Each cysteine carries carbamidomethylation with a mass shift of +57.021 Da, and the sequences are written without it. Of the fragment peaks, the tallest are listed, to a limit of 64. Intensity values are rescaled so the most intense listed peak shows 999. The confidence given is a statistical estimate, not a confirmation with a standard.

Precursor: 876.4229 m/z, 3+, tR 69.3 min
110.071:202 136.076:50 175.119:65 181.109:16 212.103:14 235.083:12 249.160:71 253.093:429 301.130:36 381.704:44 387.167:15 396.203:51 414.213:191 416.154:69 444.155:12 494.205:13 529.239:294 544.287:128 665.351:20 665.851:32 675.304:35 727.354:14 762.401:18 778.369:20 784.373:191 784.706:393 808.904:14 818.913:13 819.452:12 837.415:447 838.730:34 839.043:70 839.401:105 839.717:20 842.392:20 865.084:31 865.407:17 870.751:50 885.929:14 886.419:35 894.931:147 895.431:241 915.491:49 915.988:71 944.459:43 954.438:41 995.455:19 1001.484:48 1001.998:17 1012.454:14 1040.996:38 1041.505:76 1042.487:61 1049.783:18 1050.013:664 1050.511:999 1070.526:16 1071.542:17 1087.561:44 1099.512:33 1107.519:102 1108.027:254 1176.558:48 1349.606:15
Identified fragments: 175.12 [y1 +R], 762.40 [y6], 381.70 [y6^2+], 1087.56 [y9 +PVE], 544.29 [y9^2+], 665.35 [y11^2+ +LE], 808.90 [y14^2+ +GTE], 837.42 [y15^2+ +G], 894.93 [y16^2+ +N[Deamidated]], 944.46 [y17^2+ +V], 1001.48 [y18^2+ +N], 1050.01 [y19^2+ +P], 1107.52 [y20^2+ +D], 784.37 [y21^3+ +H], 838.73 [y22^3+ +Y], 414.21 [b3 +LYH], 529.24 [b4 +D], 839.40 [b7 +PNV], 954.44 [b8 +N[Deamidated]], 1070.53 [y9-NH3], 885.93 [y16-H2O^2+], 886.42 [y16-NH3^2+], 1041.00 [y19-H2O^2+], 1041.51 [y19-NH3^2+], 396.20 [b3-H2O], 249.16 [a2], 870.75 [prec-NH3^3+], 212.10 [int. PN], 253.09 [int. HD], 301.13 [int. YH], 416.15 [int. YHD], 110.07 [imm H], 136.08 [imm Y], 665.85 [y11^2+ iso1], 784.71 [y21^3+ iso1], 895.43 [y16^2+ iso1], 1050.51 [y19^2+ iso1], 1108.03 [y20^2+ iso1]
Candidate: LYHDPNVN[Deamidated]GGTELEPVEGNPYRR - 0.99
Mods: deamidation on N8
Formula: C114H171N33O39
Calculated monoisotopic mass: 2626.2412 Da
Precursor error: +2.2 ppm
Bonds covered: 13 of 22
Protein match: Nuclear pore complex protein Nup107 (NUP107, P57740)
Organism: Homo sapiens
Order taken from the database: G10-E12, L13-E14, P15-E17, G18-R22

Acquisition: The biological material was derived from Homo sapiens. Sample details: method: Q Exactive, LC-MS/MS. Digestion of the proteins employed trypsin. Fragmentation used: HCD.